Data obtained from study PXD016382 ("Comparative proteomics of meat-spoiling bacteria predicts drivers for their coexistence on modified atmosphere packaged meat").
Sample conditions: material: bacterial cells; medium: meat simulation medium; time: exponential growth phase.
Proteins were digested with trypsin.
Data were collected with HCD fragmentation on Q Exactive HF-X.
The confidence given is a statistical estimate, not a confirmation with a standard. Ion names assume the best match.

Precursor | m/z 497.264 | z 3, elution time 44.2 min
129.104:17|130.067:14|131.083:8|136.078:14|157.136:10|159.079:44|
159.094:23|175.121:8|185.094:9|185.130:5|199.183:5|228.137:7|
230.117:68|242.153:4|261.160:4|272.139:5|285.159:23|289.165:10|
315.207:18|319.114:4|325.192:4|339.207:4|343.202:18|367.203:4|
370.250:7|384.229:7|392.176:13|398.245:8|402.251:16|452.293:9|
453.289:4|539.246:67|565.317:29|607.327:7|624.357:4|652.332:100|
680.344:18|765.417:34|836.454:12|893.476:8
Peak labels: 175.121 [y1] | 289.165 [y2] | 402.251 [y3] | 565.317 [y4] | 680.344 [y5] | 453.289 [b4] | 624.357 [b6] | 272.139 [y2-NH3] | 607.327 [b6-NH3] | 285.159 [int. IGN] | 325.192 [int. NPI] | 136.078 [imm. Y] | 159.094 [imm. W]
ID: KNPIGNWDYINR
Estimated confidence: 0.99
Elemental formula: C67H100N20O19
Backbone bonds with an ion: 7 of 11
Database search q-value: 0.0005